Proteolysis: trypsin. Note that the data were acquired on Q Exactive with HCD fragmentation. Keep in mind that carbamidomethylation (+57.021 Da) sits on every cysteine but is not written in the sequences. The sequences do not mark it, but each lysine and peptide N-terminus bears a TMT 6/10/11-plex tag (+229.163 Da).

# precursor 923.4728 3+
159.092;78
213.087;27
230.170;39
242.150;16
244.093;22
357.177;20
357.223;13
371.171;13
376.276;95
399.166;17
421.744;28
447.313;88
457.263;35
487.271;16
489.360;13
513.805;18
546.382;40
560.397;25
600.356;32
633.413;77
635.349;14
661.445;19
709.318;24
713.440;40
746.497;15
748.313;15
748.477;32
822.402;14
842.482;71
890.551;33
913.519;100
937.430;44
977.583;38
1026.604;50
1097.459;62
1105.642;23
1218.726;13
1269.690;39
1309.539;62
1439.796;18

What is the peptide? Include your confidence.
{"FCGDLDCPDWVLAEISTLAK": "high, 99%"}

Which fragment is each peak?
y_1 376.276; y_2 447.313; W immonium 159.092; b_9 1309.539; b_7 1097.459; b_6 937.430; intact tag 230.170; y_5 748.477; y_3 560.397; b_4 709.318; y_4 661.445; int PDW 399.166; b_5 822.402
Likely co-fragmented peptide: EQLLEALQDLGLLQSGSISGLK/3 at m/z 924.20, with b_2 487.271; y_2 489.360; y_3 546.382; b_3 600.356; y_4 633.413; b_4 713.440; y_5 746.497; b_5 842.482; y_7 890.551; b_6 913.519; y_8 977.583; b_7 1026.604; y_9 1105.642; y_10 1218.726; b_9 1269.690; b_11 1439.796